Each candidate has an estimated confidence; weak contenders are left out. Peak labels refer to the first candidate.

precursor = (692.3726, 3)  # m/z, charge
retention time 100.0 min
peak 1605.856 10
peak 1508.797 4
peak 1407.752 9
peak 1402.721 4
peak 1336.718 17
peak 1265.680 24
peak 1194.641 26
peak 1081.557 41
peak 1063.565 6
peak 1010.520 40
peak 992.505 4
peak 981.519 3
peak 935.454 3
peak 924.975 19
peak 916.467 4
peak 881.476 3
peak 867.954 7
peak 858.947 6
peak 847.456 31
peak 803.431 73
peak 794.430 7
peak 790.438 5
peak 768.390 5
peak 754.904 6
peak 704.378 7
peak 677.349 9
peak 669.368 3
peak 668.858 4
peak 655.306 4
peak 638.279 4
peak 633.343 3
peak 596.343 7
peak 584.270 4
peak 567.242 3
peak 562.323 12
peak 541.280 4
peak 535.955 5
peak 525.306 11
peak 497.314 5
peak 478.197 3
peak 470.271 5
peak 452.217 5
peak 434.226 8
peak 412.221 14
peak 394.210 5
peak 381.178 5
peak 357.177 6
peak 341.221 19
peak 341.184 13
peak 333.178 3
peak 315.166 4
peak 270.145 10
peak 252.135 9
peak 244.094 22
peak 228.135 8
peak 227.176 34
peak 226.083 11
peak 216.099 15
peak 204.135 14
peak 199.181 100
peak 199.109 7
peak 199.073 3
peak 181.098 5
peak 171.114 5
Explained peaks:
y2+	204.135
y3+	333.178
y4+	434.226
y5+	562.323
y6+	677.349
y7+	790.438
y8+	847.456
y9+	1010.520
y10+	1081.557
y10++	541.280
y11+	1194.641
y12+	1265.680
y12++	633.343
y13+	1336.718
y13++	668.858
y14+	1407.752
y14++	704.378
y15+	1508.797
y15++	754.904
y16+	1605.856
y16++	803.431
y17++	867.954
y18++	924.975
y19++	981.519
b2+	227.176
b3+	341.221
b9+	881.476
y3-H2O+	315.166
y9-H2O+	992.505
y16-H2O++	794.430
y17-H2O++	858.947
y18-NH3++	916.467
a2+	199.181
int. GL	171.114
int. PT-H2O	181.098
int. PT	199.109
int. NE-CO	216.099
int. NE-H2O	226.083
int. IN	228.135
int. NE	244.094
int. PTA-H2O	252.135
int. PTA	270.145
int. PTAA	341.184
int. INE	357.177
int. PTAAA	412.221
int. PTAAAL	525.306
Possible sequences:
1) IINEPTAAALAYGLDKTEGK (near certain, 99%)
PTMs: none
Mass error: +0.6 ppm
Intensity explained: 90%
Residues whose order the peaks leave open: G19-K20

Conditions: Digestion: trypsin. Instrument of acquisition: Q Exactive.